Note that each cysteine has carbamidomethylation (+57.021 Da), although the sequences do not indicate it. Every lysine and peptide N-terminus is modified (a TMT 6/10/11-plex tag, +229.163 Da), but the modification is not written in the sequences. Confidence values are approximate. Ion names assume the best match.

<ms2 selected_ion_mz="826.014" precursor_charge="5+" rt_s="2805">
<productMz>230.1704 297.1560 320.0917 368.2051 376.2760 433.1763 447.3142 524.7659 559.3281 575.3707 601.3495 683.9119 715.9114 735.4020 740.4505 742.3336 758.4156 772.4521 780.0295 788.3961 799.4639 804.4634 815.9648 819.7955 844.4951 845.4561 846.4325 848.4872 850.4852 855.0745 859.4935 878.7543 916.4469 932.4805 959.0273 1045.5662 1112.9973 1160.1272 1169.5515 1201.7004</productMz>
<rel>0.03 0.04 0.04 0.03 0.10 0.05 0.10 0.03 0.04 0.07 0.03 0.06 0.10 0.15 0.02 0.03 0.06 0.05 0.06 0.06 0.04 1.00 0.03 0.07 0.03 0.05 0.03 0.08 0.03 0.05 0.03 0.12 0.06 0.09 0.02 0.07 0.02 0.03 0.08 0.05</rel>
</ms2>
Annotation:
m/z 376.28: y1 +K
m/z 447.31: y2 +A
m/z 575.37: y3 +Q
m/z 735.40: y4 +C
m/z 368.21: y4++
m/z 848.49: y5 +L
m/z 1113.00: b17++
m/z 742.33: b17+++
m/z 1169.55: b18++ +I
m/z 780.03: b18+++
m/z 855.07: b20+++ +PQ
m/z 878.75: b21+++ +A
m/z 916.45: b22+++ +I
m/z 1045.57: y7-NH3
m/z 297.16: internal-PQA
m/z 320.09: internal-GM[Oxidation]D
m/z 433.18: internal-LGM[Oxidation]D
m/z 230.17: intact tag
Peptide: AIVDCGFEHPSEVQHECIPQAILGM[Oxidation]DVLCQAK [probable]
Mods: oxidation on M25
Calculated monoisotopic mass: 4125.0198 Da
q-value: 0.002

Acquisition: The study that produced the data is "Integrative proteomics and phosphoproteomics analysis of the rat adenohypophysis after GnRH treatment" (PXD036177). Species: Rattus norvegicus. Experimental condition: material: adenohypophysis; multiplexed conditions: negative control and GnRH (gonadorelin) treated. Cleavage enzyme: trypsin. The instrument was Q Exactive HF, and the fragmentation method was HCD.